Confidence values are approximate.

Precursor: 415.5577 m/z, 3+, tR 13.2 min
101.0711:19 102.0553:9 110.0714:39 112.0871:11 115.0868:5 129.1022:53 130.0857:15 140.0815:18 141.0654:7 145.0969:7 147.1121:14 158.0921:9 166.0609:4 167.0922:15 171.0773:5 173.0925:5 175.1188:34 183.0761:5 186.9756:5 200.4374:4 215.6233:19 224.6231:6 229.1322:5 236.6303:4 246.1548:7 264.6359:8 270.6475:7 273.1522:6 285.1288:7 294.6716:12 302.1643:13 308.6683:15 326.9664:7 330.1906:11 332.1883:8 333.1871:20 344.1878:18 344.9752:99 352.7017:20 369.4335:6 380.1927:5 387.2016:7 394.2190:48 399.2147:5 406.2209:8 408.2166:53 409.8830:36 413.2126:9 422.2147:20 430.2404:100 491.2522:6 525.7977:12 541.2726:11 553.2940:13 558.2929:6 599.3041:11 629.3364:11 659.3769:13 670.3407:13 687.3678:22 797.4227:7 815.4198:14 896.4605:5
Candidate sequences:
1) H(cam)PRPAAQPSAR 0.50
2) (cam)-HPRPAAQPSAR 0.40
The peaks do not settle the modification site.
Source protein: Mitochondrial carrier homolog 1 (Mtch1, Q791T5)
Location: 53-63
Observed mass: 1243.651 Da
Peaks accounted for, taking the likeliest candidate: 175.1188 y1 +R, 246.1548 y2 +A, 333.1871 y3 +S, 430.2404 y4 +P, 215.6233 y4++, 558.2929 y5 +Q, 629.3364 y6 +A, 797.4227 y8 +PA, 399.2147 y8++, 525.7977 y10++ +PR, 224.6231 b3++ +H(cam)PR, 273.1522 b4++ +P, 308.6683 b5++ +A, 687.3678 b6 +A, 344.1878 b6++, 815.4198 b7 +Q, 408.2166 b7++, 158.0921 y1-NH3, 229.1322 y2-NH3, 413.2126 y4-NH3, 541.2726 y5-NH3, 270.6475 y5-H2O++, 264.6359 b4-NH3++, 599.3041 b5-NH3, 670.3407 b6-NH3, 491.2522 b9-H2O++, 167.0922 a1, 409.8830 precursor-NH3+++, 101.0711 imm. Q, 110.0714 imm. H, 112.0871 imm. R-NH3

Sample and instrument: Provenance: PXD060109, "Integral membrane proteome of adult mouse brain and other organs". The origin of the sample is Mus musculus. Conditions of this sample: genotype: wild type; material: lung; extract: integral membrane fraction (carbonate-extracted); time: adult. The digest was prepared with trypsin.